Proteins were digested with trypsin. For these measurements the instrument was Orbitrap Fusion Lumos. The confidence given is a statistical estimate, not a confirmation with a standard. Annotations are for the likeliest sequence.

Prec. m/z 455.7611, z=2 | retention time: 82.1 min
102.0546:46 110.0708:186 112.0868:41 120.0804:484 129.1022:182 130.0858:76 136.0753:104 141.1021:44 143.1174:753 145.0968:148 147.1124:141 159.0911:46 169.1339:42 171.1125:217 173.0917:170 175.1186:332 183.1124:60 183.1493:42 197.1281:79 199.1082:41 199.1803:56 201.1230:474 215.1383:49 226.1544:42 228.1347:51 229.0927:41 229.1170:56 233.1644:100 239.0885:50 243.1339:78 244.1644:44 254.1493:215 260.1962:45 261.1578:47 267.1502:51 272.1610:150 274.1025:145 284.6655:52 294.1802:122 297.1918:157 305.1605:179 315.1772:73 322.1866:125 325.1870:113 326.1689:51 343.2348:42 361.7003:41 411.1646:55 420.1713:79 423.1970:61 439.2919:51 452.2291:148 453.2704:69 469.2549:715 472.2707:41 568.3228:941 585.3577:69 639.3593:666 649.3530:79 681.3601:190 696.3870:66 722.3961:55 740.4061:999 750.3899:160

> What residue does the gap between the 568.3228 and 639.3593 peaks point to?
gap=71.0365; residue=alanine (A); residue mass=71.0371

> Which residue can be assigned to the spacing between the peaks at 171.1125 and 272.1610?
Observed difference: 101.0485. Matching residue: threonine (T). Residue mass: 101.0477.

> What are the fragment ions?
* 112.0868 = immonium R-NH3
* 120.0804 = immonium F
* 143.1174 = a2
* 145.0968 = int TA-CO
* 171.1125 = b2
* 173.0917 = int TA
* 175.1186 = y1
* 197.1281 = int LT-H2O
* 215.1383 = int LT
* 244.1644 = a3
* 254.1493 = b3-H2O
* 272.1610 = b3
* 284.6655 = y4^2
* 305.1605 = y2-NH3
* 322.1866 = y2
* 325.1870 = b4-H2O
* 361.7003 = y6-H2O^2
* 452.2291 = y3-NH3
* 469.2549 = y3
* 568.3228 = y4
* 639.3593 = y5
* 722.3961 = y6-H2O
* 740.4061 = y6

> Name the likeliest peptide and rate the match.
GLTAVFFR (almost certain, 99%)

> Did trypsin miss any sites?
None were missed.

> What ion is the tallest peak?
Peak at m/z 740.4061, assigned y6: the last 6 residues (TAVFFR), charge 1+.

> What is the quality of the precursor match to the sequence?
The calculated m/z equals 455.7609; accordingly, the error equals +0.4 ppm.